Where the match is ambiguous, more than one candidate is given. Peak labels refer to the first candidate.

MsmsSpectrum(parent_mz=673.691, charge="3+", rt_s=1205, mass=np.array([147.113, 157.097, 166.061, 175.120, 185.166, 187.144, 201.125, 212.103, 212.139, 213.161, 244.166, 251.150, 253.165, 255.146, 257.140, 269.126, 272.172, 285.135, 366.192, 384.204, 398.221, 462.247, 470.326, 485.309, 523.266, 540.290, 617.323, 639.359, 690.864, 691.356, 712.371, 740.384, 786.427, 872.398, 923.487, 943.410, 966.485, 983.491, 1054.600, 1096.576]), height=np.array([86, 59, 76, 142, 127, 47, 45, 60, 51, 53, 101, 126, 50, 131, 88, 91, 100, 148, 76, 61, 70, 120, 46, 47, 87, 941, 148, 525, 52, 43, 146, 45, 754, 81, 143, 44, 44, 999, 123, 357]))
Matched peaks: 983.491 b10, 540.290 y5, 786.427 y7, 639.359 y6, 1096.576 b11, 285.135 int HF, 617.323 b12(2+), 712.371 b7, 923.487 y8, 175.120 y1, 255.146 y2-17, 251.150 int IH, 462.247 y8(2+), 272.172 y2, 269.126 int PGN, 257.140 b4(2+), 523.266 y5-17, 398.221 int IHF, 384.204 int HFV, 212.103 int NP, 157.097 int GV, 253.165 b2-17, 740.384 b14(2+)
Proposed peptides: {"LRNEAAGVGDIHFVPGNPR": "99%"}
Chemical formula: C88H139N29O26
Calculated monoisotopic mass: 2018.0446 Da
Organism: Nitrospira moscoviensis
Neutral mass: 2018.051 Da

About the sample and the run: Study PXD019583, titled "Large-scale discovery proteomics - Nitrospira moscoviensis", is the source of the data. Origin (species): Nitrospira moscoviensis. Recorded for this sample: strain: M-1; genome: NZ_CP011801.1; material: cells; medium: NOB mineral salts medium with nitrite; setting: membrane bioreactor, steady state; extract: membrane protein fraction (DDM solubilised). The proteins had been digested by trypsin. The measurements were made on Q Exactive.